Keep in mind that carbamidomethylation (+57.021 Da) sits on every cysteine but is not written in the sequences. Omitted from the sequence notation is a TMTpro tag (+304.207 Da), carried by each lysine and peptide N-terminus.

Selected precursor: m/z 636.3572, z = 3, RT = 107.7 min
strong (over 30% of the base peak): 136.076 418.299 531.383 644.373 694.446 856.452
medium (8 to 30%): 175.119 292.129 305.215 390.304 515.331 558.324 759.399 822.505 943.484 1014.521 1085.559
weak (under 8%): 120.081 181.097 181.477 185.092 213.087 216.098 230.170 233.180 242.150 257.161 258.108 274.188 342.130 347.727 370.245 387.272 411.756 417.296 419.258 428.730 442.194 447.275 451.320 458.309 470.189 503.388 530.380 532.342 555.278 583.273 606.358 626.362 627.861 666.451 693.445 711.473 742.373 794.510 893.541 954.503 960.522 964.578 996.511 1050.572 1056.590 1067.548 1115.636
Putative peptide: IIYQAASPDEGALVR (confident)
Elemental formula: C79[13C]7H140N20[15N]2O26
Precursor mass error: +0.7 ppm
Bonds covered: 14 of 14
Observed mass: 1906.050 Da
Residues whose order the peaks leave open: none
Ions assigned: b2 = 531.383 | b1 = 418.299 | Imm-Y = 136.076 | b3 = 694.446 | y8 = 856.452 | y6 = 644.373 | y9 = 943.484 | y7 = 759.399 | y5 = 515.331 | y1 = 175.119 | b4 = 822.505 | y10 = 1014.521 | YQ internal = 292.129 | a1 = 390.304 | y11 = 1085.559 | intact tag = 305.215 | PD internal = 213.087 | y8++ = 428.730 | a3 = 666.451 | b5 = 893.541 | y6-H2O = 626.362 | a2 = 503.388 | SP internal = 185.092 | PDEGA internal = 470.189 | PDE internal = 342.130 | y2-NH3 = 257.161 | y2 = 274.188 | a4 = 794.510 | y3 = 387.272 | y7-NH3 = 742.373 | y10-H2O = 996.511 | PDEGAL internal = 583.273 | y4 = 458.309 | EGA internal = 258.108 | y11-H2O = 1067.548 | GAL internal = 242.150 | y3-NH3 = 370.245 | b6 = 964.578

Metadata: The study covers Homo sapiens and Mus musculus. Recorded for this sample: run type: fraction series; material: hippocampus; tmt channels: wild type and Crbn knockout mice (4 each); fraction: 7. Enzymatic digestion was performed using trypsin. The peptide ions were fragmented by HCD; the mass spectrometer was Orbitrap Eclipse.